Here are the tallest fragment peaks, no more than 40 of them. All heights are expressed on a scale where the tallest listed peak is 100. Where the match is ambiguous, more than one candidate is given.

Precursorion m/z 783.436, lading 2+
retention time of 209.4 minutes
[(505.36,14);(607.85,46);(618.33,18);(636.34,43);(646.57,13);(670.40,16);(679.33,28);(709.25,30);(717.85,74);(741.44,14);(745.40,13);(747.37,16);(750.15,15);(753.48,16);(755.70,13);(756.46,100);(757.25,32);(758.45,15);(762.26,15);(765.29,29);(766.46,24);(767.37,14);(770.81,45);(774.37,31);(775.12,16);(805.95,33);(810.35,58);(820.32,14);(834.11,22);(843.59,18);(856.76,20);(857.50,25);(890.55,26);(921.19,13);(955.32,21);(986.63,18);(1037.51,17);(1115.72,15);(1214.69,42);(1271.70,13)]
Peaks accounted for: 709.25: y7, 756.46: b6, 774.37: precursor-H2O^2, 810.35: y8, 857.50: b7, 1037.51: y11, 1115.72: b10, 1214.69: b11, 1271.70: b12
Sequences that fit:
1. [TMT6plex]-ISVAGVTSGNVGYL [highly likely, 90%]
Formula: C67[13C]4H117N16[15N]O22; Theoretical neutral mass: 1564.8664 Da; Cleavages seen: 6 of 13; Organism: Rattus norvegicus; Observed mass: 1564.857 Da; Peptide ends: one end was not made by the enzyme

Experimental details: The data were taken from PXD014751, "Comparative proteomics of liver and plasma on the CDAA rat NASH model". Species of origin: Rattus norvegicus. Sample details: strain: Han Wistar (RjHan:WI); time: 12 weeks on diet; diet: CDAA and CSAA animals mixed in one TMT plex. Enzymatic digestion was performed using trypsin. How were the spectra acquired? On Orbitrap Fusion Lumos, using CID. The fragment scans are low resolution (about ±0.5 m/z).